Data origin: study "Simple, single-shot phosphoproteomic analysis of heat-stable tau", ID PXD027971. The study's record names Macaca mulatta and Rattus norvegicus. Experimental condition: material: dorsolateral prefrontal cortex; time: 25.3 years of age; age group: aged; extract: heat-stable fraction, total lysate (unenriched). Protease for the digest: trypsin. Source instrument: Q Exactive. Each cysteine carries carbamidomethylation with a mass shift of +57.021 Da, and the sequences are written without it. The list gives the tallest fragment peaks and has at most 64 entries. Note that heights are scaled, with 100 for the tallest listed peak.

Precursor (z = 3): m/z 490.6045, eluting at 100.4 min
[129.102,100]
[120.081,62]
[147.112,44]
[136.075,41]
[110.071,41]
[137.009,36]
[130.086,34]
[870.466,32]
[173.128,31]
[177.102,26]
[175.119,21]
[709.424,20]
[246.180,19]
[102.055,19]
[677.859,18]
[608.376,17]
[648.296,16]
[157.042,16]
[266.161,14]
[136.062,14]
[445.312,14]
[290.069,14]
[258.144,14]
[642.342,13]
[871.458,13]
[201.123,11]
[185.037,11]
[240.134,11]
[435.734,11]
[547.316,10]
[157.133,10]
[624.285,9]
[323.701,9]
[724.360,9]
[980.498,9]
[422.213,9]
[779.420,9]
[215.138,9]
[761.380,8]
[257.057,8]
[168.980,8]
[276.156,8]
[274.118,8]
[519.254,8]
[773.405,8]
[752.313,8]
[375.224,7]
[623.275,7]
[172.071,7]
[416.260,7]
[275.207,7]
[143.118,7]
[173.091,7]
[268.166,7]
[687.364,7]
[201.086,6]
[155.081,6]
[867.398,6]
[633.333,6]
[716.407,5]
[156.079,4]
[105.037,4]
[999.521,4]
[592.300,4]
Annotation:
y1: 147.112
y2: 275.207
y4: 445.312
y5: 608.376
y6: 709.424
b4: 519.254
b5: 648.296
b6: 761.380
y1-H2O: 129.102
y1-NH3: 130.086
immonium E: 102.055
immonium F: 120.081
immonium Y: 136.075
Shortlist:
* KFQDEITYGLKK (confident, 99%)
Modifications: none | Theoretical neutral mass: 1468.7926 Da | Error: -0.6 ppm